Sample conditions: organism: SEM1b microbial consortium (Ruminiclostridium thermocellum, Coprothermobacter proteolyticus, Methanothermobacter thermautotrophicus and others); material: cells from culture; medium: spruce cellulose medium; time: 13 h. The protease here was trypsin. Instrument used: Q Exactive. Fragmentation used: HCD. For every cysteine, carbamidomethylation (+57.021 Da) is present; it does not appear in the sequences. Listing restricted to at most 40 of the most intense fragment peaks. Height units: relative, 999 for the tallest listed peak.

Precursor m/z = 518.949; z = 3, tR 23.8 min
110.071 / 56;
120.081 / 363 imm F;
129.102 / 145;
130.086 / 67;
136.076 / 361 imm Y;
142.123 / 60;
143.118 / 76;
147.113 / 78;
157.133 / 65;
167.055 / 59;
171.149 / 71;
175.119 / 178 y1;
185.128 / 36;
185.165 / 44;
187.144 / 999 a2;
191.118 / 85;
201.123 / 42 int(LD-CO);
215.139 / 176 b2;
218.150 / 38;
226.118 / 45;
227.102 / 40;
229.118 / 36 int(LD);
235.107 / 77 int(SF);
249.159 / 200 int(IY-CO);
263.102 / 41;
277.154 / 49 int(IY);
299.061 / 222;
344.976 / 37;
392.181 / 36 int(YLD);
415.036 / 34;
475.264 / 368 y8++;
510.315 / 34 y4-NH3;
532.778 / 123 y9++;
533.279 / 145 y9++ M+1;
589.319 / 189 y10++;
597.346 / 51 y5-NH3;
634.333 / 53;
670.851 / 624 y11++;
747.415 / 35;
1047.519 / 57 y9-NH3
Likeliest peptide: TIYLDTSFSPVRR
Reliability: 0.90
Chemical formula: C70H111N19O21 | Theoretical neutral mass: 1553.8202 Da | Explained intensity: 75% | Bond coverage: 5 of 12 | Protein's organism: Coprothermobacter proteolyticus | Observed mass: 1553.825 Da